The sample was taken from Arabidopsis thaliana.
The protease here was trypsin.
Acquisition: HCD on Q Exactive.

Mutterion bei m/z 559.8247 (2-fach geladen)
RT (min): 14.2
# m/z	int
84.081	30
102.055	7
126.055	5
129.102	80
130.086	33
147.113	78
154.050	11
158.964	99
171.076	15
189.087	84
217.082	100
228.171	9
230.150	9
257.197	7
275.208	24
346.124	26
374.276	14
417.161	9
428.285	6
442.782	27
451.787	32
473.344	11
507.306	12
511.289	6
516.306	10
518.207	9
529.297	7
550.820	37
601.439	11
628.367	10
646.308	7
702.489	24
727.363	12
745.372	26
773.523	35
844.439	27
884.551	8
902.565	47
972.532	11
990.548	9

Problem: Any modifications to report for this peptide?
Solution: No, nothing to report.

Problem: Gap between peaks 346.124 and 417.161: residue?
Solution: Gap 71.037: alanine (A), residue mass 71.037.

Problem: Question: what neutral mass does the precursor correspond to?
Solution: 1117.635 Da = 2 × (m/z − 1.00728).

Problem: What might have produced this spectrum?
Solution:
#1 SEEATKVVKK [firm]

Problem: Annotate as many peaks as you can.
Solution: 84.081 Imm-K-NH3 | 102.055 Imm-E | 129.102 y1-H2O | 130.086 y1-NH3 | 147.113 y1 | 189.087 a2 | 217.082 b2 | 228.171 int KV | 230.150 int TK | 257.197 y2-H2O | 275.208 y2 | 346.124 b3 | 374.276 y3 | 417.161 b4 | 428.285 int TKVV | 442.782 y8-H2O^2 | 451.787 y8^2 | 473.344 y4 | 507.306 y9-H2O^2 | 516.306 y9^2 | 518.207 b5 | 550.820 p-H2O^2 | 601.439 y5 | 646.308 b6 | 702.489 y6 | 727.363 b7-H2O | 745.372 b7 | 773.523 y7 | 844.439 b8 | 884.551 y8-H2O | 902.565 y8 | 972.532 b9

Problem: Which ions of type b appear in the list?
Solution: b2, b3, b4, b5, b6, b7, b8 and b9.

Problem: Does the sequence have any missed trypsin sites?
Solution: 2 found, after K6 and K9.